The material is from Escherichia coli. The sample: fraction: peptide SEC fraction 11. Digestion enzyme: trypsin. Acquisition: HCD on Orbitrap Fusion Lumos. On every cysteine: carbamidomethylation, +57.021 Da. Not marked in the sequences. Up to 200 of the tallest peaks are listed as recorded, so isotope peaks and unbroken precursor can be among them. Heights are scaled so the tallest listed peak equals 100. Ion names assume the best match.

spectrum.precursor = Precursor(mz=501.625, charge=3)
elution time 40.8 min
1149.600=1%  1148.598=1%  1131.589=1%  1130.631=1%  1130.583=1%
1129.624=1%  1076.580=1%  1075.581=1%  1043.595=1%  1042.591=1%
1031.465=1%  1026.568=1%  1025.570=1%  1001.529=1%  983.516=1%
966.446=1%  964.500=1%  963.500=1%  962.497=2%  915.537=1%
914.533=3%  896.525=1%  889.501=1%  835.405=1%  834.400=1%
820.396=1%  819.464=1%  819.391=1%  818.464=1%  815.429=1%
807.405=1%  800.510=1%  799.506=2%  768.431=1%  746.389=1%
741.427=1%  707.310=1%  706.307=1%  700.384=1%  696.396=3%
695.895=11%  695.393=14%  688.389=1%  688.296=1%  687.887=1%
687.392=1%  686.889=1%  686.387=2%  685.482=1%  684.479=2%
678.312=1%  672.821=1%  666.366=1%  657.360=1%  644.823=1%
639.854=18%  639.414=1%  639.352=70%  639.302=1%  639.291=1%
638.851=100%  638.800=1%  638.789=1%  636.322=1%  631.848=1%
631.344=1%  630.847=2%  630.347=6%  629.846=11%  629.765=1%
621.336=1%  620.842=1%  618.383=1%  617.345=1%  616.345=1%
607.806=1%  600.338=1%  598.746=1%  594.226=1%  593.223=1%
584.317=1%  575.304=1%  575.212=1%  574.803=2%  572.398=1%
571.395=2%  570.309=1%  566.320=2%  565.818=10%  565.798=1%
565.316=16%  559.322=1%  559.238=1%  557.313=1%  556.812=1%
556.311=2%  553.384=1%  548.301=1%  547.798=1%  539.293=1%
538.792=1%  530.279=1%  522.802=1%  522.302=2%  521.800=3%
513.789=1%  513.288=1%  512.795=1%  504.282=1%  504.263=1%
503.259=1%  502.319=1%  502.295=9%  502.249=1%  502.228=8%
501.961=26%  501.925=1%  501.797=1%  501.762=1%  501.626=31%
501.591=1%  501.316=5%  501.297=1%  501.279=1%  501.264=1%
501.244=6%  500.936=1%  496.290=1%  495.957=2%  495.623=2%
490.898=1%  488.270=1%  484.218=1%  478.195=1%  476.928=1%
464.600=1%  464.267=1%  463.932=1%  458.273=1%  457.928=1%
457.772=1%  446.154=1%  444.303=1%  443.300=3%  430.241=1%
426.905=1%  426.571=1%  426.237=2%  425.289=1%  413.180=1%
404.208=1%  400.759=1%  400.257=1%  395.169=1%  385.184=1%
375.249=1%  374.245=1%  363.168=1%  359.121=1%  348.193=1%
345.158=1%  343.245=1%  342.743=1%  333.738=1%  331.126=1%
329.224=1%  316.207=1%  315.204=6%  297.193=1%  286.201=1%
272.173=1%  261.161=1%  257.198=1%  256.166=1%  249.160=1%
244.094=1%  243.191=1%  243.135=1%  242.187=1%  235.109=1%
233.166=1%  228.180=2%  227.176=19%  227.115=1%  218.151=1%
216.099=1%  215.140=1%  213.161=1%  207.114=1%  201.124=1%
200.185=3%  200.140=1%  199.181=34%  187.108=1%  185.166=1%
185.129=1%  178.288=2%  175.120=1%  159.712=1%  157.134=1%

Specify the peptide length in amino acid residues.
Length: 13 residues.

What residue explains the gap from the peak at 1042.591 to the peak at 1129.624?
A difference of 87.033 is observed; it matches serine (S), residue mass 87.032.

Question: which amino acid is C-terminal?
The residue is lysine (K).

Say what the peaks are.
199.18 a2; 200.14 y2-H2O; 200.19 a2 iso1; 201.12 y2-NH3; 207.11 internal FS-CO; 216.10 internal SQ; 218.15 y2; 227.18 b2; 228.18 b2 iso1; 233.17 internal LF-CO; 235.11 internal FS; 242.19 internal IK; 243.19 internal IK iso1; 244.09 internal QD; 257.20 internal KK; 261.16 internal LF; 286.20 y5^2; 297.19 y3-H2O; 315.20 y3; 316.21 y3 iso1; 331.13 internal SQD; 342.74 y6^2; 343.25 y6^2 iso1; 345.16 internal FSQ-H2O; 348.19 internal LFS; 359.12 internal QDD; 363.17 internal FSQ; 374.25 b3; 375.25 b3 iso1; 400.26 y7^2; 400.76 y7^2 iso1; 425.29 y4-H2O; 426.24 y11^3; 426.57 y11^3 iso1; 426.91 y11^3 iso2; 443.30 y4; 444.30 y4 iso1; 446.15 internal SQDD; 457.77 y8^2; 458.27 y8^2 iso1; 463.93 y12^3; 464.27 y12^3 iso1; 464.60 y12^3 iso2; 478.20 internal FSQD; 495.62 p-H2O^3; 495.96 p-H2O^3 iso1; 496.29 p-H2O^3 iso2; 501.63 p^3; 512.80 y9-H2O^2; 513.29 y9-NH3^2; 513.79 y9-NH3^2 iso1; 521.80 y9^2; 522.30 y9^2 iso1; 522.80 y9^2 iso2; 556.31 y10-H2O^2; 556.81 y10-H2O^2 iso1; 557.31 y10-H2O^2 iso2; 565.32 y10^2; 565.82 y10^2 iso1; 566.32 y10^2 iso2; 571.40 y5; 572.40 y5 iso1; 629.85 y11-H2O^2; 630.35 y11-H2O^2 iso1; 630.85 y11-H2O^2 iso2; 631.34 y11-H2O^2 iso3; 638.85 y11^2; 639.35 y11^2 iso1; 639.85 y11^2 iso2; 684.48 y6; 685.48 y6 iso1; 686.39 y12-H2O^2; 686.89 y12-H2O^2 iso1; 687.39 y12-H2O^2 iso2; 695.39 y12^2; 695.90 y12^2 iso1; 696.40 y12^2 iso2; 799.51 y7; 800.51 y7 iso1; 819.39 b7; 820.40 b7 iso1; 896.53 y8-H2O; 914.53 y8; 915.54 y8 iso1; 1025.57 y9-NH3; 1026.57 y9-NH3 iso1; 1042.59 y9; 1043.60 y9 iso1; 1129.62 y10; 1130.63 y10 iso1

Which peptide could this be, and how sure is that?
LLFSQDDIKKPAK
Match confidence: confident
Other possibilities: none close